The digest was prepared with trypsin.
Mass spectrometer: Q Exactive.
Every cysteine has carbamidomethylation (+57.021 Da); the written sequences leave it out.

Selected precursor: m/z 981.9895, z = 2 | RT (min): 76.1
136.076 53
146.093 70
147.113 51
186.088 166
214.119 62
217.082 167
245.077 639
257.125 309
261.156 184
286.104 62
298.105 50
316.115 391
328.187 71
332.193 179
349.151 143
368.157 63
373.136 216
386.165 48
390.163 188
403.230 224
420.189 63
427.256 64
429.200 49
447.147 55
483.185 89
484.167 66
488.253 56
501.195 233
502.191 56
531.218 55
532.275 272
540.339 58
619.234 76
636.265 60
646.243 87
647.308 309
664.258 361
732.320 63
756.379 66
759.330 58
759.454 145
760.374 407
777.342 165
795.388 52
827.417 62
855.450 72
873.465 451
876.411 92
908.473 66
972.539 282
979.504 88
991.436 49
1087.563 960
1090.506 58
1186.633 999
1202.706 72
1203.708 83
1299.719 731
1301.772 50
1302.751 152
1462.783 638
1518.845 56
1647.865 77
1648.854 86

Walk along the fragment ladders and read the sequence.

Precursor (2+) at m/z 981.9895: neutral mass 1961.964 Da.

y series | from C-terminus | start H2O + H+ (19.018):
y1 147.113: +128.095 = K
y2 261.156: +114.043 = N
y3 332.193: +71.037 = A
y4 403.230: +71.037 = A
y5 532.275: +129.045 = E
y? 873.465: +341.190 = an unassigned stretch
y? 972.539: +99.074 = V
y? 1087.563: +115.024 = D
y? 1186.633: +99.070 = V
y? 1299.719: +113.086 = L/I
y? 1462.783: +163.064 = Y
y? 1647.865: +185.082 = possibly A + N, or G + Q (order not shown)
Last y ion to MH+: 315.11 = possibly E + W (order not shown)

b ions in order from the N-terminus, measured from a proton (1.007):
b2 245.077: +244.070 = possibly D + E, or M(+15.99) + P (order not shown)
b3 316.115: +71.038 = A
b4 373.136: +57.021 = G
b5 501.195: +128.059 = Q
b6 664.258: +163.063 = Y
b7 777.342: +113.084 = L/I
b8 876.411: +99.069 = V
b9 991.436: +115.025 = D
b10 1090.506: +99.070 = V

The steps fix [244.070 Da]AGQYLVDV[341.190 Da]EAANK, where a mass stands for residues that they leave open. Each L may be isoleucine.

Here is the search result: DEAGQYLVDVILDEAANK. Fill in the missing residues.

244.070 = DE (calculated 244.070)
341.190 = ILD (calculated 341.195)
Whole peptide: calculated 1961.958 Da, measured 1961.964.

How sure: high
Labelled peaks:
y1: 147.113
y2: 261.156
y3: 332.193
y4: 403.230
y5: 532.275
y8: 873.465
y9: 972.539
y10: 1087.563
y11: 1186.633
y12: 1299.719
y13: 1462.783
y15: 1647.865
b2: 245.077
b3: 316.115
b4: 373.136
b5: 501.195
b6: 664.258
b7: 777.342
b8: 876.411
b9: 991.436
b10: 1090.506
y8-H2O: 855.450
b3-H2O: 298.105
b5-H2O: 483.185
b5-NH3: 484.167
b6-H2O: 646.243
b7-H2O: 759.330
a2: 217.082
a6: 636.265
GQ internal: 186.088
AGQ internal: 257.125
LVD internal: 328.187
GQY internal: 349.151
EAGQ internal: 386.165
AGQY internal: 420.189
LVDV internal: 427.256
LDEA internal: 429.200
imm Y: 136.076
b5 iso1: 502.191
y15 iso1: 1648.854